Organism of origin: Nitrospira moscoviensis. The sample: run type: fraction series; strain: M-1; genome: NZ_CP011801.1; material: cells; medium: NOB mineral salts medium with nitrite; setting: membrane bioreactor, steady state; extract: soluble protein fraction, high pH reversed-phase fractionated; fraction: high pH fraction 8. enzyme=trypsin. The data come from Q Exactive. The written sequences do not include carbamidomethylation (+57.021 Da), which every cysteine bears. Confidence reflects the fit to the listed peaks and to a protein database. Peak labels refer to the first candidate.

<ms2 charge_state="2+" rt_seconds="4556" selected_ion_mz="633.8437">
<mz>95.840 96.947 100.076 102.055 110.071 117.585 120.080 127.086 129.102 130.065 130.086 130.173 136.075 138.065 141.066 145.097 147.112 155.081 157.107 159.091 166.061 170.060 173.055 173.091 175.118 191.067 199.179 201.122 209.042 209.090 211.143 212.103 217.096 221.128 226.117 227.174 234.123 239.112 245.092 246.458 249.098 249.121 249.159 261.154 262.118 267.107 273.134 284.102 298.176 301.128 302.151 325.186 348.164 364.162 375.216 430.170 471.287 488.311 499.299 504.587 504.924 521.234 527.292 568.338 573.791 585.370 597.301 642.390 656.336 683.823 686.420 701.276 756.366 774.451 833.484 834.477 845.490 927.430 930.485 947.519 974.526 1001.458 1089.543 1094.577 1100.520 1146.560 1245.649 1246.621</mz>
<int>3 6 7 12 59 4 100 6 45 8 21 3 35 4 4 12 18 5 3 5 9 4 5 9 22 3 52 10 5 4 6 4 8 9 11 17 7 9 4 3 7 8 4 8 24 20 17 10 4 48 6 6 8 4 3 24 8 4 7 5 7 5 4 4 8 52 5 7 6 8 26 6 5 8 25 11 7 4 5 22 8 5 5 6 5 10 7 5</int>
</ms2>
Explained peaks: 120.080 (Imm-F), 145.097 (a2), 155.081 (b2-H2O), 157.107 (y1-H2O), 173.091 (b2), 175.118 (y1), 298.176 (internal-PSL), 302.151 (b3-H2O), 471.287 (y4-NH3), 568.338 (y5-NH3), 585.370 (y5), 686.420 (y6), 833.484 (y7), 947.519 (y8)
ID: ATFNFTPSLLR - 0.99
Chemical formula: C59H91N15O16 | Precursor mass error: -3.1 ppm | Cleavages seen: 6 of 10 | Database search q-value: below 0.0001 | From protein: Glycoside hydrolase, family 57 (NITMOv2_3743, A0A0K2GH10) | Observed mass: 1265.673 Da